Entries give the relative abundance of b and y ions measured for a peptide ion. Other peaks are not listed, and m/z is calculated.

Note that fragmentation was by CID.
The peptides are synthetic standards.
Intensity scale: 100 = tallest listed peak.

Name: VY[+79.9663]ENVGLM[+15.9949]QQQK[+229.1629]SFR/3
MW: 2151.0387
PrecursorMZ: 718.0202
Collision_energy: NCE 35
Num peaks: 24
322.19 1 y2+
343.11 11 b2+
383.74 2 y4++
409.22 2 y3+
447.77 3 y5++
472.15 7 b3+
511.80 3 y6++
575.83 7 y7++
586.19 11 b4+
649.35 21 y8++
685.26 47 b5+
705.89 12 y9++
734.40 100 y10++
742.28 1 b6+
766.48 1 y4+
783.93 19 y11++
840.96 24 y12++
855.36 2 b7+
872.42 3 b12++
905.48 41 y13++
915.94 1 b13++
989.47 4 b14++
1002.40 1 b8+
1026.99 8 y14++

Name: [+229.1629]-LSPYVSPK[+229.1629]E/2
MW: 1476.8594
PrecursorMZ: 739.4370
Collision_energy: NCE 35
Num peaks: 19
343.25 22 b1+
394.74 4 y5++
430.29 36 b2+
476.27 2 y6++
505.32 9 y2+
524.80 6 y7++
527.34 6 b3+
568.31 40 y8++
602.37 46 y3+
665.91 100 b8++
689.40 53 y4+
690.40 61 b4+
788.47 14 y5+
789.47 23 b5+
876.50 23 b6+
951.53 7 y6+
973.56 2 b7+
1048.59 48 y7+
1135.62 29 y8+

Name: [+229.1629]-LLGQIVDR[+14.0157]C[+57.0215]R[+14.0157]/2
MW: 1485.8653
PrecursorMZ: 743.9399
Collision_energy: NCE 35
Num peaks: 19
343.25 9 b1+
349.17 9 y2+
456.34 9 b2+
513.36 4 b3+
516.27 2 y8++
519.28 50 y3+
569.86 3 b8++
572.82 2 y9++
634.31 1 y4+
641.42 11 b4+
649.88 13 b9++
754.50 7 b5+
853.57 8 b6+
968.60 100 b7+
974.52 1 y7+
1031.54 2 y8+
1138.71 2 b8+
1144.63 1 y9+
1298.75 5 b9+

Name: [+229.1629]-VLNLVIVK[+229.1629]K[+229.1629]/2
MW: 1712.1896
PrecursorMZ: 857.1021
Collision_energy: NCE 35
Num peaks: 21
329.24 31 b1+
376.28 24 y1+
442.32 23 b2+
473.35 7 y4++
522.88 7 y5++
556.37 53 b3+
579.42 6 y6++
636.44 6 y7++
669.45 100 b4+
692.99 26 y8++
733.53 61 y2+
768.52 89 b5+
832.60 68 y3+
881.60 45 b6+
945.69 94 y4+
980.67 31 b7+
1044.75 69 y5+
1157.84 25 y6+
1271.88 44 y7+
1337.93 23 b8+
1384.97 41 y8+

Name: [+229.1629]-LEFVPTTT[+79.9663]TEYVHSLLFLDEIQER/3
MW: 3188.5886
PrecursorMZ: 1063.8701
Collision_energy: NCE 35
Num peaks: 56
337.68 1 y5++
343.25 9 b1+
395.19 1 y6++
432.22 9 y3+
451.73 4 y7++
472.30 13 b2+
525.27 4 y8++
545.30 18 y4+
581.81 2 y9++
619.37 14 b3+
638.35 2 y10++
674.35 40 y5+
681.87 6 y11++
718.43 60 b4+
750.40 38 y12++
789.37 35 y6+
799.93 13 y13++
815.49 11 b5+
881.46 20 y14++
902.46 49 y7+
914.44 18 b13++
916.53 22 b6+
945.98 17 y15++
957.96 47 b14++
996.51 46 y16++
1014.50 100 b15++
1017.58 64 b7+
1049.53 57 y8+
1071.04 7 b16++
1087.01 14 y17++
1137.54 5 y18++
1144.58 21 b17++
1162.61 49 y9+
1188.06 9 y19++
1198.60 12 b8+
1201.12 15 b18++
1236.59 21 y20++
1258.63 22 b19++
1275.69 34 y10+
1286.12 9 y21++
1299.64 5 b9+
1323.15 10 b20++
1359.66 5 y22++
1362.73 37 y11+
1379.70 8 b21++
1424.18 10 y23++
1428.69 8 b10+
1443.72 13 b22++
1499.79 29 y12+
1508.25 4 b23++
1591.75 4 b11+
1598.85 8 y13+
1690.82 11 b12+
1761.92 2 y14+
1827.88 4 b13+
1914.91 2 b14+

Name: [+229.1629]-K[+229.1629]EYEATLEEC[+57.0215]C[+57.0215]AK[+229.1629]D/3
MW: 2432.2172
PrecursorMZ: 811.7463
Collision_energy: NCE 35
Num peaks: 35
294.22 1 b1++
358.74 10 b2++
440.27 5 b3++
441.70 3 y5++
491.30 23 y2+
504.79 29 b4++
506.23 4 y6++
540.31 25 b5++
562.34 22 y3+
587.43 3 b1+
590.83 45 b6++
647.38 34 b7++
711.90 100 b8++
713.33 11 y10++
716.47 3 b2+
722.37 27 y4+
776.42 66 b9++
777.85 8 y11++
856.43 27 b10++
879.53 3 b3+
882.40 33 y5+
923.91 3 y13++
936.45 16 b11++
971.97 19 b12++
1008.58 8 b4+
1011.44 33 y6+
1079.61 8 b5+
1140.49 45 y7+
1180.66 7 b6+
1253.57 7 y8+
1293.75 5 b7+
1354.62 4 y9+
1422.79 5 b8+
1425.66 5 y10+
1551.83 4 b9+